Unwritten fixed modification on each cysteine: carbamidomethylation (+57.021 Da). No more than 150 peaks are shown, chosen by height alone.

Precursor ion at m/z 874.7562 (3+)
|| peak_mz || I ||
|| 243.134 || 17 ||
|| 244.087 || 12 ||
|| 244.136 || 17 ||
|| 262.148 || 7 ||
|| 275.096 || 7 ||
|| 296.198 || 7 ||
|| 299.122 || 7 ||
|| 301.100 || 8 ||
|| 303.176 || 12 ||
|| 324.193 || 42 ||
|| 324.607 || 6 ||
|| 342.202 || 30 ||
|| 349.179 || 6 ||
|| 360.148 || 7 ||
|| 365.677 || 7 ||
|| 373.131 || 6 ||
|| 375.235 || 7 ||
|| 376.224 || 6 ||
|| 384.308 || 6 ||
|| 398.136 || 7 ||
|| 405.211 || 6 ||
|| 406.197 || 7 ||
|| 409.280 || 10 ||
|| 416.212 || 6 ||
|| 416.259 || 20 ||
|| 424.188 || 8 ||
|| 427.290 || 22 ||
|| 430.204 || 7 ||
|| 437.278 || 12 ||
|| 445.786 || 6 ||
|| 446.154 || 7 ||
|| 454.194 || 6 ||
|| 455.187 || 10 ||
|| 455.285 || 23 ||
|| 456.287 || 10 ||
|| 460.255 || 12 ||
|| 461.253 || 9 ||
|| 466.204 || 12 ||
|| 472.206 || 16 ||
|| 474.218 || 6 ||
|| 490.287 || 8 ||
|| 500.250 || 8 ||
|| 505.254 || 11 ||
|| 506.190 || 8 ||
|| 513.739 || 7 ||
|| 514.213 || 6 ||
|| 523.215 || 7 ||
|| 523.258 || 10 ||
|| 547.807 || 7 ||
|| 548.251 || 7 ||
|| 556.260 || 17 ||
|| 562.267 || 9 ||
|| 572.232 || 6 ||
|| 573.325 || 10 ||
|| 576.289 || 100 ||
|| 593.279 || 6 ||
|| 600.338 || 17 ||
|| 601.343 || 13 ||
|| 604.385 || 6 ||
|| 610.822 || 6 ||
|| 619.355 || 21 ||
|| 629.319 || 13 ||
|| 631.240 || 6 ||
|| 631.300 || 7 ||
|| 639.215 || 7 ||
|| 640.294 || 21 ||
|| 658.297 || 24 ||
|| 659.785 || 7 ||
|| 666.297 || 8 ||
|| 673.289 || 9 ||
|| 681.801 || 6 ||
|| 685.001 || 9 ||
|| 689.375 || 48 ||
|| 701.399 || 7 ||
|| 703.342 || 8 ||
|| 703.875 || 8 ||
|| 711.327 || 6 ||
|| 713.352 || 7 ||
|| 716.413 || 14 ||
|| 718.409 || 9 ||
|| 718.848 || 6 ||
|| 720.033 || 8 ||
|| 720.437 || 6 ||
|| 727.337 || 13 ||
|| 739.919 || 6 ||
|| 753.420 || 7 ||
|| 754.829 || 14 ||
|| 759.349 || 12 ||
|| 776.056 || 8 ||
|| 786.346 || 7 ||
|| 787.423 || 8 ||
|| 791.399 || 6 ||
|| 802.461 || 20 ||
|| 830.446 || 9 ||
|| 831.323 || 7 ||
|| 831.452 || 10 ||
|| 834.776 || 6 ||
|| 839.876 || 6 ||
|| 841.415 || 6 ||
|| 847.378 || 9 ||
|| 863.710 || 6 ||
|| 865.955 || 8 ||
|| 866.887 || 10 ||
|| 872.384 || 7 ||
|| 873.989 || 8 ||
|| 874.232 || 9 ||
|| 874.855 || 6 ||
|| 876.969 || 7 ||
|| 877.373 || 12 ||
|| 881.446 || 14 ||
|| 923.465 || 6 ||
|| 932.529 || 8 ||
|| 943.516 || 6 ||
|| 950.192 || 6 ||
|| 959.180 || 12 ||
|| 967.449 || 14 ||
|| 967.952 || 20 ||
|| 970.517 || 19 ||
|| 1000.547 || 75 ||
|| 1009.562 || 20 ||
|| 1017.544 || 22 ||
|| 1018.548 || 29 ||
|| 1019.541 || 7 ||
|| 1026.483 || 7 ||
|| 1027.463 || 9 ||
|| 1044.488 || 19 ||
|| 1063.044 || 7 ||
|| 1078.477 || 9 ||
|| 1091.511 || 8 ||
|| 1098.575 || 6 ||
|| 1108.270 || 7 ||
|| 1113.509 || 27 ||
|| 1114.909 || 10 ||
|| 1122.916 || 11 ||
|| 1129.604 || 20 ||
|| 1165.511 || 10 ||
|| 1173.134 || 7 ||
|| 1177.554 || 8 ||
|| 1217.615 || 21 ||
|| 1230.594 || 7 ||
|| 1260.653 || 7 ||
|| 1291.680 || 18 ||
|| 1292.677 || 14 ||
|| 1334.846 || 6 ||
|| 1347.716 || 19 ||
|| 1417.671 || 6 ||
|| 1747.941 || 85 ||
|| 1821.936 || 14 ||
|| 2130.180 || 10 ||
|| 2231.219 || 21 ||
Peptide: QDEVSVADSLCASGSVSQILCLQR
Estimated probability: 90%
Could also be: none
PTMs: only the fixed ones
Chemical formula: C106H180N32O41S2
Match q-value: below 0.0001
Source protein: Outer membrane protein assembly factor BamA (bamA, A0A0H3C9L0)
Organism: Caulobacter vibrioides
Annotation: y(2) (303.176), y(3) (416.259), y(4) (576.289), y(5) (689.375), y(6) (802.461), y(8) (1017.544), y(11) (1260.653), y(12) (1347.716), b(2) (244.087), b(3) (373.131), b(4) (472.206), b(6) (658.297), b(10) (1044.488), y(16)-NH3++ (881.446), b(4)-H2O (454.194), b(6)-H2O (640.294), b(7)-H2O (711.327), b(10)-H2O (1026.483), b(10)-NH3 (1027.463)

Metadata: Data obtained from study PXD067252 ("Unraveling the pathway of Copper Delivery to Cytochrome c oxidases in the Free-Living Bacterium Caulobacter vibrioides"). The sample was obtained from Caulobacter vibrioides NA1000. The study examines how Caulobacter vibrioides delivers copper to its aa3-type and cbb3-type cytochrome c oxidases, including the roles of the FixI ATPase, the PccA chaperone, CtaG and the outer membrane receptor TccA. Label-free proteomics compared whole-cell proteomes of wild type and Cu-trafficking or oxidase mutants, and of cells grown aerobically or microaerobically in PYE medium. Experimental condition: strain: NA1000; material: whole cells. The proteins were cleaved with trypsin. Run on timsTOF Pro.